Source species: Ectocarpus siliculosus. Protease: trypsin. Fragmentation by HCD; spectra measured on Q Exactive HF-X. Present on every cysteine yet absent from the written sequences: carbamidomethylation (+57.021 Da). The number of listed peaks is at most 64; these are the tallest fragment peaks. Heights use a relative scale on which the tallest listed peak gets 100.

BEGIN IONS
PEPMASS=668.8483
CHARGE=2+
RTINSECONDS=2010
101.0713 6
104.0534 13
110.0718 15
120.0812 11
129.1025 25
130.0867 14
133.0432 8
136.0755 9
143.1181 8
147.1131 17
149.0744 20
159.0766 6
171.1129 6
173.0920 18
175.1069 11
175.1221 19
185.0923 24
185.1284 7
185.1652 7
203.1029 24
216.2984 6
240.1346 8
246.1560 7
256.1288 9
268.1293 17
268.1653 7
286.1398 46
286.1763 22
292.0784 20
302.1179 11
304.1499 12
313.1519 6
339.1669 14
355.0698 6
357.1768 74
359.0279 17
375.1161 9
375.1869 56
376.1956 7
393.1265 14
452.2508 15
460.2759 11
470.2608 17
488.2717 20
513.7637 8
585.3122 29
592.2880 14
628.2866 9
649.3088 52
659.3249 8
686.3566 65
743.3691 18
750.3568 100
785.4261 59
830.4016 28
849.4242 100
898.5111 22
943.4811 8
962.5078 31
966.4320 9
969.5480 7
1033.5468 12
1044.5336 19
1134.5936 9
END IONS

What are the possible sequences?
TTTAIVTGGM(ox)AAAR (confidence 99%)

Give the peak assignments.
y8 at 750.36, y9 at 849.42, b4-H2O at 357.18, y8-CH4SO at 686.36, y9-CH4SO at 785.43, b4 at 375.19, y7 at 649.31, b3-H2O at 286.14, y10 at 962.51, y7-CH4SO at 585.31, b2-H2O at 185.09, b2 at 203.10, y10-CH4SO at 898.51, TAI internal at 286.18, b5 at 488.27, TA internal at 173.09, b5-H2O at 470.26, y6 at 592.29, Imm-M at 104.05, b3 at 304.15, y11 at 1033.55, a2 at 175.11, a5 at 460.28, y12 at 1134.59, TAI-H2O internal at 268.17, y11-CH4SO at 969.55, y2 at 246.16, AI internal at 185.13, TG internal at 159.08

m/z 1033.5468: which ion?
m/z 1033.5468 = y11; the last 11 residues (AIVTGGMAAAR), charge 1+.

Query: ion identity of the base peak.
Assignment for m/z 750.3568: y8, i.e. the last 8 residues (TGGMAAAR), charge 1+.

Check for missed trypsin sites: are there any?
No missed sites.